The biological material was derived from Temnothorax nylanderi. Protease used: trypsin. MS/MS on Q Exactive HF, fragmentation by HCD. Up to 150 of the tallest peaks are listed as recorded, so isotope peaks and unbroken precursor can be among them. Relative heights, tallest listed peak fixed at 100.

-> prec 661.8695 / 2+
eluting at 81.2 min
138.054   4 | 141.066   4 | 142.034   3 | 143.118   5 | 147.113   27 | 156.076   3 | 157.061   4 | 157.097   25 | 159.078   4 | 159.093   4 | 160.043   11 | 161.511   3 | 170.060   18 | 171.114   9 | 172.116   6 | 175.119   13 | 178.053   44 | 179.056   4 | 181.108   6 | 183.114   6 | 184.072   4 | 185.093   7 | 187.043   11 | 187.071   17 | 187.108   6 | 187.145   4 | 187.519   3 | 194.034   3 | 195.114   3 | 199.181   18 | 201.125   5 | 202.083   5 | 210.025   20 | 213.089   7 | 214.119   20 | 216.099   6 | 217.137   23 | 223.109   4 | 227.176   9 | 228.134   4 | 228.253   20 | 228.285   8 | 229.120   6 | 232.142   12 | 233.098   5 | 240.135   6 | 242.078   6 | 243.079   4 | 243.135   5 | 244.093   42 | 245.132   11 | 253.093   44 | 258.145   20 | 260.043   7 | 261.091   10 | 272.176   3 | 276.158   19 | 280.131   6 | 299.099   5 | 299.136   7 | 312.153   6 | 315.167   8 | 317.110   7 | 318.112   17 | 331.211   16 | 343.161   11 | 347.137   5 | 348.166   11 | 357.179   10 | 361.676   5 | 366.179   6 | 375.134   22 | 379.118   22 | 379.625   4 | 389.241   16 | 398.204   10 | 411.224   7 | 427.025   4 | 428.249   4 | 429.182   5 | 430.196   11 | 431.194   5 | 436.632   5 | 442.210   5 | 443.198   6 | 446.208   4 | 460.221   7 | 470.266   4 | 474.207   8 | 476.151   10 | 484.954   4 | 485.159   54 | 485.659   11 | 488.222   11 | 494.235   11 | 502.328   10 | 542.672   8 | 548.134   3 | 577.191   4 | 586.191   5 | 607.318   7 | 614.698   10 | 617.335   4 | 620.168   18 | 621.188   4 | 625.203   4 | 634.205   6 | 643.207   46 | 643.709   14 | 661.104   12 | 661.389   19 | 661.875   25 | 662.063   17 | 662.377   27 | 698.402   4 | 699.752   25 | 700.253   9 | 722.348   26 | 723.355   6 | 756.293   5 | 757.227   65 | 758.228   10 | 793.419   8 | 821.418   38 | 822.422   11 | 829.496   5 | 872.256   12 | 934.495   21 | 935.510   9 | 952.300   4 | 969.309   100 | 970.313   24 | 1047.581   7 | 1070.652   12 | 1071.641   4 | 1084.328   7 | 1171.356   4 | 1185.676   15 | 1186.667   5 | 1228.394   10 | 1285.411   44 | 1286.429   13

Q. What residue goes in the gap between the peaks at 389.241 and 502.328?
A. The match is leucine or isoleucine (L/I): gap 113.087, residue mass 113.084.

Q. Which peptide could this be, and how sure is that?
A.
1. HDLQLDVILEK (0.99)

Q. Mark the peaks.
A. 147.113 = y1; 253.093 = b2; 258.145 = y2-H2O; 276.158 = y2; 348.166 = b3-H2O; 357.179 = int(DLQ); 361.676 = b6++; 366.179 = b3; 389.241 = y3; 494.235 = b4; 502.328 = y4; 607.318 = b5; 661.875 = precursor++; 662.377 = precursor++ isotope; 698.402 = y6-H2O; 722.348 = b6; 723.355 = b6 isotope; 793.419 = a7; 821.418 = b7; 822.422 = b7 isotope; 829.496 = y7; 934.495 = b8; 1047.581 = b9; 1070.652 = y9; 1185.676 = y10

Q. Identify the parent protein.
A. Fatty acid synthase (LOC112463257, A0A6J1QTV7, Temnothorax curvispinosus), residues 1281 to 1291; number of other genes with the same peptide: 1.